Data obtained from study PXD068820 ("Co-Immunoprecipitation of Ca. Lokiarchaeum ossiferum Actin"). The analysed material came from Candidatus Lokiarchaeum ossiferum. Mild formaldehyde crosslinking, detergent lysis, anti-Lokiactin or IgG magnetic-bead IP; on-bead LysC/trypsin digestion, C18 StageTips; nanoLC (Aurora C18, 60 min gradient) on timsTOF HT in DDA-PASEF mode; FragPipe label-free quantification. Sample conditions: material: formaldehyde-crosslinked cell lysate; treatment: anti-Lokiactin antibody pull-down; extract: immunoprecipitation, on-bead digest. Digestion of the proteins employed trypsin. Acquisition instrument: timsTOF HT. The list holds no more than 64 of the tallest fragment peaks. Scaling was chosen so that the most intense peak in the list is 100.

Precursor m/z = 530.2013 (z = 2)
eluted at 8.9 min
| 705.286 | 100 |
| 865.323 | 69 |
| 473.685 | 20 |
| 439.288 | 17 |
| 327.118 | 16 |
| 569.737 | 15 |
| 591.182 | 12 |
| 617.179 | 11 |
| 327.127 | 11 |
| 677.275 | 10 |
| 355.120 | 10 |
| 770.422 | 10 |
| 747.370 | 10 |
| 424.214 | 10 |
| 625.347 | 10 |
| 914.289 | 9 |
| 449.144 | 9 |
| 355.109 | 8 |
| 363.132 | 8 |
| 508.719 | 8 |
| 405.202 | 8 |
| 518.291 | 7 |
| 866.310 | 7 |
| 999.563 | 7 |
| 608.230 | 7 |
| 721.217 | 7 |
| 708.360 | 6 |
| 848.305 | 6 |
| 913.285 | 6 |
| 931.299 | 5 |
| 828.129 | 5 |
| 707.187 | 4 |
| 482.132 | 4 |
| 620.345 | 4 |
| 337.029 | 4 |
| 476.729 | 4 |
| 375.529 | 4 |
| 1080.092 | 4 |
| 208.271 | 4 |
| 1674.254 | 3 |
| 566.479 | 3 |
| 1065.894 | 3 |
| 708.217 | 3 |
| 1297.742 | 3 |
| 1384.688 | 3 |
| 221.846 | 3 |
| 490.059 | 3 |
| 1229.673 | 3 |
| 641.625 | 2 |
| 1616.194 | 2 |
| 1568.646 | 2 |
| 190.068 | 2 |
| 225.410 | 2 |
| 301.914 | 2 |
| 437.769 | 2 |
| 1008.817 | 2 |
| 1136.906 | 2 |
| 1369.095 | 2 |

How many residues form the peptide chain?
The peptide is 9 residues long.

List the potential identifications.
GHC[+57.0215]PDC[+57.0215]GEK 90%

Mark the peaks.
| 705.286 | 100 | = y6
| 865.323 | 69 | = y7
| 473.685 | 20 | = none
| 439.288 | 17 | = none
| 327.118 | 16 | = none
| 569.737 | 15 | = none
| 591.182 | 12 | = none
| 617.179 | 11 | = none
| 327.127 | 11 | = a3
| 677.275 | 10 | = none
| 355.120 | 10 | = b3
| 770.422 | 10 | = none
| 747.370 | 10 | = none
| 424.214 | 10 | = none
| 625.347 | 10 | = none
| 914.289 | 9 | = none
| 449.144 | 9 | = none
| 355.109 | 8 | = b6-18(2+)
| 363.132 | 8 | = none
| 508.719 | 8 | = none
| 405.202 | 8 | = none
| 518.291 | 7 | = none
| 866.310 | 7 | = none
| 999.563 | 7 | = none
| 608.230 | 7 | = y5
| 721.217 | 7 | = none
| 708.360 | 6 | = none
| 848.305 | 6 | = y7-17
| 913.285 | 6 | = b8
| 931.299 | 5 | = none
| 828.129 | 5 | = none
| 707.187 | 4 | = none
| 482.132 | 4 | = none
| 620.345 | 4 | = none
| 337.029 | 4 | = none
| 476.729 | 4 | = none
| 375.529 | 4 | = none
| 1080.092 | 4 | = none
| 208.271 | 4 | = none
| 1674.254 | 3 | = none
| 566.479 | 3 | = none
| 1065.894 | 3 | = none
| 708.217 | 3 | = none
| 1297.742 | 3 | = none
| 1384.688 | 3 | = none
| 221.846 | 3 | = none
| 490.059 | 3 | = none
| 1229.673 | 3 | = none
| 641.625 | 2 | = none
| 1616.194 | 2 | = none
| 1568.646 | 2 | = none
| 190.068 | 2 | = none
| 225.410 | 2 | = none
| 301.914 | 2 | = none
| 437.769 | 2 | = none
| 1008.817 | 2 | = none
| 1136.906 | 2 | = none
| 1369.095 | 2 | = none

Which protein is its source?
protein-synthesizing GTPase (NEF87_003956, A0ABY6HYL8), residues 135 to 143.